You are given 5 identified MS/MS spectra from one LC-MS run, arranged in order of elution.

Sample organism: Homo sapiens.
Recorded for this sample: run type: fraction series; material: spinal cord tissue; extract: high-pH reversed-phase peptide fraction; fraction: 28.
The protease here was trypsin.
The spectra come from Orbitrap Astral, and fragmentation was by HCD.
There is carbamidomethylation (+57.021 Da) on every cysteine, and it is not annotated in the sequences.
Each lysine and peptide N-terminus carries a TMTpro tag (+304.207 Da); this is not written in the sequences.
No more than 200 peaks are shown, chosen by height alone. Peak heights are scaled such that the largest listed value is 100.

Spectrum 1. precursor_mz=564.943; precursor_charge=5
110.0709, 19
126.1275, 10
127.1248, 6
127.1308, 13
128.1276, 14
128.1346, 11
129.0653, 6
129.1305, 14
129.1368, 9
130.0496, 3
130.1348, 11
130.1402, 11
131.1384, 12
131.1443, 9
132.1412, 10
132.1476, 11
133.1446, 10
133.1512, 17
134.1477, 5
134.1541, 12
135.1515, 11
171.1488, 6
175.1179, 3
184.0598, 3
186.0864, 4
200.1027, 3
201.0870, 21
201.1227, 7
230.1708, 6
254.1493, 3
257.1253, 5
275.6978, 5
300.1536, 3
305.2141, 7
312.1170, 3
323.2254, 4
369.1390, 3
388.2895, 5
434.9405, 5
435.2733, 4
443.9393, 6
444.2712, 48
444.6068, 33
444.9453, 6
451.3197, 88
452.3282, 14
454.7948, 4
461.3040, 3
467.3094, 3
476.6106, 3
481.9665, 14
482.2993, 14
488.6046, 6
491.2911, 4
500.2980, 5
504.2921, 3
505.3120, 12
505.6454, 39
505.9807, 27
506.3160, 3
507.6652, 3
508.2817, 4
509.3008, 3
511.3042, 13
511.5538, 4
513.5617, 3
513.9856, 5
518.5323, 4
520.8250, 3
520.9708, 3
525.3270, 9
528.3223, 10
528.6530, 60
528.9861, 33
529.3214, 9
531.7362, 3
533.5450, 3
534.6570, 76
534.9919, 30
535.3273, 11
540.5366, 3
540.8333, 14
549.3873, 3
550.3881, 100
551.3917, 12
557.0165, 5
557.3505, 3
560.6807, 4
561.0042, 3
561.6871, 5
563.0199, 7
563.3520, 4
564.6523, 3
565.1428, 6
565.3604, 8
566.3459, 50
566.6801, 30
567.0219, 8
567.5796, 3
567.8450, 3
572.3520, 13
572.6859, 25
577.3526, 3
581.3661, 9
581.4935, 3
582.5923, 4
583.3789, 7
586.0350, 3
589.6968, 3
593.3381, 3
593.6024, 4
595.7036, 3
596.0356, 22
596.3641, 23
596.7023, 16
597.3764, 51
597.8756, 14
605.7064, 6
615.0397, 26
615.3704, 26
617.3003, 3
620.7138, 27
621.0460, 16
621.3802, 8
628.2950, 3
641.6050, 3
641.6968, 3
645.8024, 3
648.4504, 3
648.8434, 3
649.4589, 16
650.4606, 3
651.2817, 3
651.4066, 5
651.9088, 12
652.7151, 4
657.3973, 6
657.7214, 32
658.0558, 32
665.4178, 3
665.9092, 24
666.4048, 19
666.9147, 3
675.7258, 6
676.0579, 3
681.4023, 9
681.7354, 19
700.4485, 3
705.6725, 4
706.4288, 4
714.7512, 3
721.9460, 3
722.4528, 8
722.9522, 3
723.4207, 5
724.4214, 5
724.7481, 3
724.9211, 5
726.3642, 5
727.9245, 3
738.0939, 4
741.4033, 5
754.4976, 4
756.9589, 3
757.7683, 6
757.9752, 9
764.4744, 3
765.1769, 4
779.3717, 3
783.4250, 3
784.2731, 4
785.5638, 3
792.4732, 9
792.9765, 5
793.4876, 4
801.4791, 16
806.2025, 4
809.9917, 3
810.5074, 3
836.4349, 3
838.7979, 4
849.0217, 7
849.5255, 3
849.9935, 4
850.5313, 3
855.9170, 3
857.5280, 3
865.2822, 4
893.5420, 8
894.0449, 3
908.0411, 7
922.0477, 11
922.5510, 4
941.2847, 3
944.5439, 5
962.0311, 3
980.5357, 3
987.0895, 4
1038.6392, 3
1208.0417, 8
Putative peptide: KGNTALHIASLAGQAEVVK selected as M+1 (99%)
Molecular formula: C107[13C]21H218N28[15N]6O35
Monoisotopic mass: 2818.6850 Da
Fragment ions: y_1 (451.3197), y_2 (550.3881), y_2²⁺ (275.6978), y_3 (649.4589), b_3²⁺ (454.7948), b_4²⁺ (505.3120), b_5²⁺ (540.8333), b_6²⁺ (597.3764), b_7²⁺ (665.9092), b_7³⁺ (444.2712), b_8²⁺ (722.4528), b_8³⁺ (481.9665), b_9²⁺ (757.9752), b_9³⁺ (505.6454), b_10²⁺ (801.4791), b_10³⁺ (534.6570), b_11³⁺ (572.3520), b_12²⁺ (893.5420), b_12³⁺ (596.0356), b_13²⁺ (922.0477), b_13³⁺ (615.0397), b_14³⁺ (657.7214), b_15³⁺ (681.4023), y_7-NH3²⁺ (509.3008), b_7-NH3²⁺ (657.3973), b_10-H2O²⁺ (792.4732), b_11-H2O²⁺ (849.0217), p⁴⁺ (705.6725), AG internal (129.0653), GQ internal (186.0864), QA internal (200.1027), AE internal (201.0870), SL internal (201.1227), AGQ internal (257.1253), AEV internal (300.1536), ALHI internal (435.2733), imm H (110.0709), whole tag (305.2141), reporter ion (126.1275), reporter ion (127.1248), reporter ion (127.1308), reporter ion (128.1276), reporter ion (128.1346), reporter ion (129.1305), reporter ion (129.1368), reporter ion (130.1348), reporter ion (130.1402), reporter ion (131.1384), reporter ion (131.1443), reporter ion (132.1412), reporter ion (132.1476), reporter ion (133.1446), reporter ion (133.1512), reporter ion (134.1477), reporter ion (134.1541), reporter ion (135.1515), b_7³⁺+i (444.6068), b_7³⁺+2i (444.9453), b_8³⁺+i (482.2993), b_9³⁺+i (505.9807), b_9³⁺+2i (506.3160), b_10³⁺+i (534.9919), b_10³⁺+2i (535.3273), y_2+i (551.3917), b_11³⁺+i (572.6859), b_6²⁺+i (597.8756), b_13³⁺+i (615.3704), y_3+i (650.4606), b_14³⁺+i (658.0558), b_7²⁺+i (666.4048), b_15³⁺+i (681.7354), b_8²⁺+i (722.9522), b_10-H2O²⁺+i (792.9765), b_11-H2O²⁺+i (849.5255), b_12²⁺+i (894.0449), b_13²⁺+i (922.5510)

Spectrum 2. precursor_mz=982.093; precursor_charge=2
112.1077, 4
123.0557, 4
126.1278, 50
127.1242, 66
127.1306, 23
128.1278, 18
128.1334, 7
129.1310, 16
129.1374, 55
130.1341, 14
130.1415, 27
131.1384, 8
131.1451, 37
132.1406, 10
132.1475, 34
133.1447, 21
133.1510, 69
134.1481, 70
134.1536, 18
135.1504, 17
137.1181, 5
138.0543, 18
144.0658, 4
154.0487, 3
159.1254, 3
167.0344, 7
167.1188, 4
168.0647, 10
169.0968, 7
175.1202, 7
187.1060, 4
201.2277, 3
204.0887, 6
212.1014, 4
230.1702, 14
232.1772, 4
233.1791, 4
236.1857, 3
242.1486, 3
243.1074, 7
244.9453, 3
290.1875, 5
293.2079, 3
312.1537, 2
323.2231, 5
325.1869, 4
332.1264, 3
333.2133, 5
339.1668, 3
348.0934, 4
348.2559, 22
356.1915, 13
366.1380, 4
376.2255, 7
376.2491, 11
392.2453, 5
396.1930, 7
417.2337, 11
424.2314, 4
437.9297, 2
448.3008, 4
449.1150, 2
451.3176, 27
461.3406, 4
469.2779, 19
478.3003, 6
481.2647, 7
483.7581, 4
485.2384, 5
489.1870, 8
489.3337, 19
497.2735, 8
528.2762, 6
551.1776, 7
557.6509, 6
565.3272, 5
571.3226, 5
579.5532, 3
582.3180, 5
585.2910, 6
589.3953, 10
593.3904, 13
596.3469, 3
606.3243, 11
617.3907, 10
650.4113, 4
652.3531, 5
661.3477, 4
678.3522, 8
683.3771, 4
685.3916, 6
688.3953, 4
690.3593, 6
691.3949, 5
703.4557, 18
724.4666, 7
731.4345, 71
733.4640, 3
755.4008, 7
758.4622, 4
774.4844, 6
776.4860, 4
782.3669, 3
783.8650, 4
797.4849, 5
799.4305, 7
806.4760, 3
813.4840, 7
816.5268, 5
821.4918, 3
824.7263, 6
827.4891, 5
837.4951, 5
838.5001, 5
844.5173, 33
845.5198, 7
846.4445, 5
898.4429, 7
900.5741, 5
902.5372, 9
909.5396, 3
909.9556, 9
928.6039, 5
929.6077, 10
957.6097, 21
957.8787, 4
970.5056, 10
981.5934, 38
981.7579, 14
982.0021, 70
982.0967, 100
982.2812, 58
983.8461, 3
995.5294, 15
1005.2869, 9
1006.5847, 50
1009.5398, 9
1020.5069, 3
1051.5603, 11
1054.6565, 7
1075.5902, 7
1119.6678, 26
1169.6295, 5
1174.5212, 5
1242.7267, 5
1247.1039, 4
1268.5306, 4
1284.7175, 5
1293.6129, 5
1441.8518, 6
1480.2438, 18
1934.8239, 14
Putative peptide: ALQNIIPASTGAAK (99%)
Molecular formula: C75[13C]14H153N19[15N]4O25
Monoisotopic mass: 1962.1759 Da
Source protein: Glyceraldehyde-3-phosphate dehydrogenase (GAPDH, P04406)
Fragment ions: y_1 (451.3176), y_3 (593.3904), y_4 (650.4113), y_6 (838.5001), y_7 (909.5396), y_8 (1006.5847), y_9 (1119.6678), b_1 (376.2491), b_2 (489.3337), b_3 (617.3907), b_4 (731.4345), b_5 (844.5173), b_6 (957.6097), b_7 (1054.6565), b_5-NH3 (827.4891), a_1 (348.2559), a_2 (461.3406), a_3 (589.3953), a_5 (816.5268), a_6 (929.6077), p²⁺ (982.0967), LQN internal (356.1915), LQNI internal (469.2779), reporter ion (126.1278), reporter ion (127.1242), reporter ion (127.1306), reporter ion (128.1278), reporter ion (128.1334), reporter ion (129.1310), reporter ion (129.1374), reporter ion (130.1341), reporter ion (130.1415), reporter ion (131.1384), reporter ion (131.1451), reporter ion (132.1406), reporter ion (132.1475), reporter ion (133.1447), reporter ion (133.1510), reporter ion (134.1481), reporter ion (134.1536), reporter ion (135.1504), b_5+i (845.5198)

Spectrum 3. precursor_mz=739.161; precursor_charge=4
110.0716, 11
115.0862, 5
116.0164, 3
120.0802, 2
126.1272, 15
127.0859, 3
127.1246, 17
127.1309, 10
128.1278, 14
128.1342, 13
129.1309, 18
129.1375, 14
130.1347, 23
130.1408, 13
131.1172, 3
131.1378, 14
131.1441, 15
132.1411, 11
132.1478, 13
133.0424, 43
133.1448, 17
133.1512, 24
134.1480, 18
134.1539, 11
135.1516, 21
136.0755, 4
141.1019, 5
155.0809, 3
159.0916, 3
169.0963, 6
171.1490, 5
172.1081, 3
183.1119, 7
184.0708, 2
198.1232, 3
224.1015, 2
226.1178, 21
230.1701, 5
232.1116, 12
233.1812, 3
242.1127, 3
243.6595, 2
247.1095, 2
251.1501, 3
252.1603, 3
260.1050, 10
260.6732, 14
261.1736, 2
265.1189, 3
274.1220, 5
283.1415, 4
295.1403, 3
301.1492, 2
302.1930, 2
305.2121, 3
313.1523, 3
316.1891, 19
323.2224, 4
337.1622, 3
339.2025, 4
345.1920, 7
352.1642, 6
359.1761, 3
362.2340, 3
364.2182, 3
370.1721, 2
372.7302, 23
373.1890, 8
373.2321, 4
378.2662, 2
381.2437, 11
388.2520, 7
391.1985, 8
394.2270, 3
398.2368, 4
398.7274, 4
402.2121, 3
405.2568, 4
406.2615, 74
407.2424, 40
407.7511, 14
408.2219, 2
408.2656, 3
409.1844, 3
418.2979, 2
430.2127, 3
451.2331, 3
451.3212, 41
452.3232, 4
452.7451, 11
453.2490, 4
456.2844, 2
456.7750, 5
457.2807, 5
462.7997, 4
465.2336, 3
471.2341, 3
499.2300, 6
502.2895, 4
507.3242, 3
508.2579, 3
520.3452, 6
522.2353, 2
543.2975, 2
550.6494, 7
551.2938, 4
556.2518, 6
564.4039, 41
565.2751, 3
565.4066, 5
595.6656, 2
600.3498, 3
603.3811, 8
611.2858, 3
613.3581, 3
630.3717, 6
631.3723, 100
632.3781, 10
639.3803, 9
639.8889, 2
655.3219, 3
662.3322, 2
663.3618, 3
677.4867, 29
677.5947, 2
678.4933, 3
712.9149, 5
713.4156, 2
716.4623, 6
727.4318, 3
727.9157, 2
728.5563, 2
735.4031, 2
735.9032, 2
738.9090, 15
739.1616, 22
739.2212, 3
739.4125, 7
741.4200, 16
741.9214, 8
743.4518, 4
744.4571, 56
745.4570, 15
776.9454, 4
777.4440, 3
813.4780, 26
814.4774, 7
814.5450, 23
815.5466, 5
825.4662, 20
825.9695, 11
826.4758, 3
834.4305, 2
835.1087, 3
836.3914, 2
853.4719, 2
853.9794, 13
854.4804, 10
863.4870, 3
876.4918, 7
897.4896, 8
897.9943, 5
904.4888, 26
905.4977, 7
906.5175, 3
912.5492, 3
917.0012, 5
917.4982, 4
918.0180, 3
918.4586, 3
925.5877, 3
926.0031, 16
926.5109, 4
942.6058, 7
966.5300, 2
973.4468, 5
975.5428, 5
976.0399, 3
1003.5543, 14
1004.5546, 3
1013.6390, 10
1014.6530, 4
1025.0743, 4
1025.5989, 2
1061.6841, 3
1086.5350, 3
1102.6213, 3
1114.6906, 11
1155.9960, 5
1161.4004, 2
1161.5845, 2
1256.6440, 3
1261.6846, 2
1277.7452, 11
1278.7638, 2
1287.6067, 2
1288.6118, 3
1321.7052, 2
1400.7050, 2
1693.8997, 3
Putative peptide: TPQICVVGSGPAGFYTAQHLLK selected as M+1 (99%)
Molecular formula: C122[13C]14H216N30[15N]4O36S
Monoisotopic mass: 2951.6188 Da
Source protein: NADPH:adrenodoxin oxidoreductase, mitochondrial (FDXR, P22570)
Fragment ions: y_1 (451.3212), y_2 (564.4039), y_3 (677.4867), y_4 (814.5450), y_5 (942.6058), y_6 (1013.6390), y_6²⁺ (507.3242), y_7 (1114.6906), y_8 (1277.7452), y_8²⁺ (639.3803), y_9²⁺ (712.9149), y_10²⁺ (741.4200), y_11²⁺ (776.9454), y_12²⁺ (825.4662), y_12³⁺ (550.6494), y_13²⁺ (853.9794), y_14²⁺ (897.4896), y_15²⁺ (926.0031), y_16²⁺ (975.5428), y_17²⁺ (1025.0743), b_1 (406.2615), b_3 (631.3723), b_4 (744.4571), b_5 (904.4888), b_6 (1003.5543), b_7 (1102.6213), y_5-NH3 (925.5877), y_8-H2O²⁺ (630.3717), y_15-H2O²⁺ (917.0012), y_16-H2O²⁺ (966.5300), b_3-H2O (613.3581), b_4-NH3 (727.4318), a_1 (378.2662), a_3 (603.3811), a_4 (716.4623), a_5 (876.4918), p⁴⁺ (738.9090), GP-CO internal (127.0859), PA-CO internal (141.1019), GP internal (155.0809), PA internal (169.0963), PQ-CO internal (198.1232), SGP-H2O internal (224.1015), PQ internal (226.1178), CV-CO internal (232.1116), SGP internal (242.1127), YT-H2O internal (247.1095), HL internal (251.1501), CV internal (260.1050), YT internal (265.1189), IC internal (274.1220), GPAG internal (283.1415), TAQ internal (301.1492), SGPA internal (313.1523), AQH internal (337.1622), PQI internal (339.2025), CVV internal (359.1761), ICV internal (373.1890), PQIC internal (499.2300), imm H (110.0716), imm F (120.0802), imm C(cam) (133.0424), imm Y (136.0755), whole tag (305.2121), reporter ion (126.1272), reporter ion (127.1246), reporter ion (127.1309), reporter ion (128.1278), reporter ion (128.1342), reporter ion (129.1309), reporter ion (129.1375), reporter ion (130.1347), reporter ion (130.1408), reporter ion (131.1378), reporter ion (131.1441), reporter ion (132.1411), reporter ion (132.1478), reporter ion (133.1448), reporter ion (133.1512), reporter ion (134.1480), reporter ion (134.1539), reporter ion (135.1516), y_1+i (452.3232), y_2+i (565.4066), b_3+i (632.3781), y_3+i (678.4933), y_9²⁺+i (713.4156), p⁴⁺+i (739.1616), p⁴⁺+2i (739.4125), y_10²⁺+i (741.9214), b_4+i (745.4570), y_11²⁺+i (777.4440), y_4+i (815.5466), y_12²⁺+i (825.9695), y_12²⁺+2i (826.4758), y_13²⁺+i (854.4804), y_14²⁺+i (897.9943), b_5+i (905.4977), y_15-H2O²⁺+i (917.4982), y_15²⁺+i (926.5109), y_16²⁺+i (976.0399), b_6+i (1004.5546)

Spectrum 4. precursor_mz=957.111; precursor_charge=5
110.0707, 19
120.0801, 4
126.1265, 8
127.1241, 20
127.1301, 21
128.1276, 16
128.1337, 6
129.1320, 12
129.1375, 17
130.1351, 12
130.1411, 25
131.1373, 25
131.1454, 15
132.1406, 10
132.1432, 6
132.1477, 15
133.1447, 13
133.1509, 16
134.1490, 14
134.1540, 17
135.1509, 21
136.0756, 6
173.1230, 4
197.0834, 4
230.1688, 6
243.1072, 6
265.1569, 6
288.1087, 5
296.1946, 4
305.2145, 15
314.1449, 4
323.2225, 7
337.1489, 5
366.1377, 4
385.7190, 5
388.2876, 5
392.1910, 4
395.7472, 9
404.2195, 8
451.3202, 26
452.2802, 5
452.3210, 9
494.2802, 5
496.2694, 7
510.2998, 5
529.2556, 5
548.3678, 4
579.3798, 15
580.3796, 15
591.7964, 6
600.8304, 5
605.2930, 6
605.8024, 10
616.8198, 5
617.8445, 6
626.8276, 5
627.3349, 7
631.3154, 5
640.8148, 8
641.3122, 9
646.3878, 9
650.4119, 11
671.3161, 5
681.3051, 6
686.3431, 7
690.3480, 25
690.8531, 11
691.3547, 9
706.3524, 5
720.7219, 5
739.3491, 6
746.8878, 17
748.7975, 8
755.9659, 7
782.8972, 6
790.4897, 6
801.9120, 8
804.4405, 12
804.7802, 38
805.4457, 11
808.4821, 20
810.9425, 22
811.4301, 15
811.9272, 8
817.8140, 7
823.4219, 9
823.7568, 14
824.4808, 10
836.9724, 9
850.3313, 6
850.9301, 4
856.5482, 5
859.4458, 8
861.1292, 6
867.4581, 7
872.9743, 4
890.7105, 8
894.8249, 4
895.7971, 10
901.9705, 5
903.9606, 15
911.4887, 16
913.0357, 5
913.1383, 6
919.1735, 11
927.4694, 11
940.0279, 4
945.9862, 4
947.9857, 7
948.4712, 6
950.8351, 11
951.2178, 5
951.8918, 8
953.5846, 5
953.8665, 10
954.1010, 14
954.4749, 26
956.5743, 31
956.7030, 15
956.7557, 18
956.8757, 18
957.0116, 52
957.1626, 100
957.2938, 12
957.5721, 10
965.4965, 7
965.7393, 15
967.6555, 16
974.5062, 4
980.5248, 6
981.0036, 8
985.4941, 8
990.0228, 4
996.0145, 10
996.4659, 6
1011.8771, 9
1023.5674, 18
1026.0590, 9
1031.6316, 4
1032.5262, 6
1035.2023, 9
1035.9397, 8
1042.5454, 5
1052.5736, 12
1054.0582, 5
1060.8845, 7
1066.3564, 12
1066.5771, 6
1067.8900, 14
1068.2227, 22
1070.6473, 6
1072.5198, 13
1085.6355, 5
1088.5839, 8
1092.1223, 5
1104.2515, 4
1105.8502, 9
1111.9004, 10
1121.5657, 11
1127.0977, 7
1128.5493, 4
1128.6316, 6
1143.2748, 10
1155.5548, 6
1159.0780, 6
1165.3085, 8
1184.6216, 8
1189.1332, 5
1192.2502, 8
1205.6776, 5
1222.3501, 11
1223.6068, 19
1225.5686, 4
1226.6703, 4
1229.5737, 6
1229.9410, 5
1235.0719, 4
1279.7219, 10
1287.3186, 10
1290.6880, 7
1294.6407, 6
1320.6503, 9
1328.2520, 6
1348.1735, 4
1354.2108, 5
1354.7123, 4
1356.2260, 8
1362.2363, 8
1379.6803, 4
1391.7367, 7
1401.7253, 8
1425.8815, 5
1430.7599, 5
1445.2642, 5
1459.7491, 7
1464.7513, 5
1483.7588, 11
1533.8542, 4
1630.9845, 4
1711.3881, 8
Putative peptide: TYGLMDSHAVLQISSAKPSDAGTYVCLAQNALGTAQK selected as M+2 (90%)
Molecular formula: C190[13C]21H343N49[15N]6O65S2
Monoisotopic mass: 4778.5193 Da
Source protein: Basement membrane-specific heparan sulfate proteoglycan core protein (HSPG2, P98160)
Fragment ions: y_1 (451.3202), y_2 (579.3798), y_3 (650.4119), y_5 (808.4821), y_9²⁺ (617.8445), b_6 (985.4941), b_7 (1072.5198), b_8²⁺ (605.2930), b_9²⁺ (640.8148), b_10 (1379.6803), b_10²⁺ (690.3480), b_11²⁺ (746.8878), b_13²⁺ (867.4581), b_16²⁺ (990.0228), b_17³⁺ (804.4405), b_23³⁺ (980.5248), b_25³⁺ (1067.8900), y_6-H2O²⁺ (452.2802), b_12-H2O²⁺ (801.9120), b_14-H2O²⁺ (901.9705), b_15-NH3²⁺ (945.9862), b_16-H2O²⁺ (981.0036), p⁵⁺ (956.7030), AQN internal (314.1449), imm H (110.0707), imm Y (136.0756), whole tag (305.2145), reporter ion (126.1265), reporter ion (127.1241), reporter ion (127.1301), reporter ion (128.1276), reporter ion (128.1337), reporter ion (129.1320), reporter ion (129.1375), reporter ion (130.1351), reporter ion (130.1411), reporter ion (131.1373), reporter ion (131.1454), reporter ion (132.1406), reporter ion (132.1432), reporter ion (132.1477), reporter ion (133.1447), reporter ion (133.1509), reporter ion (134.1490), reporter ion (134.1540), reporter ion (135.1509), y_1+i (452.3210), y_2+i (580.3796), b_9²⁺+i (641.3122), b_10²⁺+i (690.8531), b_10²⁺+2i (691.3547), b_17³⁺+i (804.7802), b_25³⁺+i (1068.2227)

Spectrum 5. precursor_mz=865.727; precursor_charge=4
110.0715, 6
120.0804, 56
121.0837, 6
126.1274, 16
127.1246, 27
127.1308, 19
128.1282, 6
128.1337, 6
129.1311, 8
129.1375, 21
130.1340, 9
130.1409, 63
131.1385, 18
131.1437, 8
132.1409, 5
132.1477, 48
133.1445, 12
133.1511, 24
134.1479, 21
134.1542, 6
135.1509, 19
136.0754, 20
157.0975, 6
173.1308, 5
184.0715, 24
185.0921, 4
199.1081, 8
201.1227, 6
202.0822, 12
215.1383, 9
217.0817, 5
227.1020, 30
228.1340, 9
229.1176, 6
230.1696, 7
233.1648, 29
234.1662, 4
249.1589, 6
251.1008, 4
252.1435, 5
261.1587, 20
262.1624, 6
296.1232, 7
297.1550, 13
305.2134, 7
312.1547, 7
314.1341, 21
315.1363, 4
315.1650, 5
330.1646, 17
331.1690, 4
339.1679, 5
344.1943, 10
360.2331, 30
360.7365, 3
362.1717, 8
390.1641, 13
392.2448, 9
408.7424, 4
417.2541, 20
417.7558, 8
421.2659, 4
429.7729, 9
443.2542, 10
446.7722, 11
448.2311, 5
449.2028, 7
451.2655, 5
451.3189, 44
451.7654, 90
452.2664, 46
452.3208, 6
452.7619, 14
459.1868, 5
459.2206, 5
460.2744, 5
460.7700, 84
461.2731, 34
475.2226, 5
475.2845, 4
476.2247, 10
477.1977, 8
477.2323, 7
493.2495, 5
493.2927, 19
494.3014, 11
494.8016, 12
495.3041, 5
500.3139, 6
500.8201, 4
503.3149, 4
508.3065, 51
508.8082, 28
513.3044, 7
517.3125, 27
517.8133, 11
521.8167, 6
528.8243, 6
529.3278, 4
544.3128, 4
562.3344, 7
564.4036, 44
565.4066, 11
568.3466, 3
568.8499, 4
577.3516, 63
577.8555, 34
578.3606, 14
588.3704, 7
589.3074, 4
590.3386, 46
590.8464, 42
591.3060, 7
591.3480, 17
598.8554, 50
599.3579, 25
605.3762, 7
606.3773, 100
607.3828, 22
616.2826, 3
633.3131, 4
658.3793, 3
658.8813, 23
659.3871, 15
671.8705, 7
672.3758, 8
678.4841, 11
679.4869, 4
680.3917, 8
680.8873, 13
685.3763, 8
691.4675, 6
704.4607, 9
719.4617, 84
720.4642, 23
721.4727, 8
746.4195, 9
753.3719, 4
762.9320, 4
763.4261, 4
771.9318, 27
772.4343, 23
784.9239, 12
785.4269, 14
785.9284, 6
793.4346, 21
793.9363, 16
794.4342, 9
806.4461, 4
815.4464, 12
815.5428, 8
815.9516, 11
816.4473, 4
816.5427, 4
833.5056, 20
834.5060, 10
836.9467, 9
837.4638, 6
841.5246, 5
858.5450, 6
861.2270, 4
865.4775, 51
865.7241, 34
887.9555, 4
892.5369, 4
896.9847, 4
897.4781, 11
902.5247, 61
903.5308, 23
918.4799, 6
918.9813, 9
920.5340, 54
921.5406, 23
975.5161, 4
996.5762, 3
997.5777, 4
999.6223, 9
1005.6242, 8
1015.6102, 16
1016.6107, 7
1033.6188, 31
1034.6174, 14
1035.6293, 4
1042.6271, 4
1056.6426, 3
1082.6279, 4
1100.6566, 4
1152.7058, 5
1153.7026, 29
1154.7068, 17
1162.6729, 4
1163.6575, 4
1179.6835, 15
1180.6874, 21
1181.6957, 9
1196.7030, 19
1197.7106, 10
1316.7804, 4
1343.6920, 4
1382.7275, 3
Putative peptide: STLINSLFLTDLYSPEYPGPSHRIK selected as M+3 (90%)
Molecular formula: C147[13C]14H252N34[15N]4O45
Monoisotopic mass: 3455.8950 Da
Source protein: Septin-7 (SEPTIN7, Q16181)
Fragment ions: y_1 (451.3189), y_2 (564.4036), b_1 (392.2448), b_2 (493.2927), b_3 (606.3773), b_4 (719.4617), b_5 (833.5056), b_6 (920.5340), b_7 (1033.6188), b_8 (1180.6874), b_2-H2O (475.2845), b_3-H2O (588.3704), b_6-H2O (902.5247), b_7-H2O (1015.6102), b_8-H2O (1162.6729), b_8-NH3 (1163.6575), a_4 (691.4675), a_6 (892.5369), a_7 (1005.6242), SPE-H2O internal (296.1232), INS-H2O internal (297.1550), LTD-H2O internal (312.1547), SPE internal (314.1341), INS internal (315.1650), LTD internal (330.1646), PGPS internal (339.1679), PEY internal (390.1641), SLFL internal (461.2731), PGPSH internal (476.2247), YSPE internal (477.1977), FLTD internal (477.2323), imm H (110.0715), imm F (120.0804), imm Y (136.0754), whole tag (305.2134), reporter ion (126.1274), reporter ion (127.1246), reporter ion (127.1308), reporter ion (128.1282), reporter ion (128.1337), reporter ion (129.1311), reporter ion (129.1375), reporter ion (130.1340), reporter ion (130.1409), reporter ion (131.1385), reporter ion (131.1437), reporter ion (132.1409), reporter ion (132.1477), reporter ion (133.1445), reporter ion (133.1511), reporter ion (134.1479), reporter ion (134.1542), reporter ion (135.1509), imm F+i (121.0837), SPE internal+i (315.1363), LTD internal+i (331.1690), y_1+i (452.3208), y_2+i (565.4066), b_3+i (607.3828), b_4+i (720.4642), b_4+2i (721.4727), b_5+i (834.5060), b_6-H2O+i (903.5308), b_6+i (921.5406), b_7-H2O+i (1016.6107), b_7+i (1034.6174), b_7+2i (1035.6293), b_8+i (1181.6957)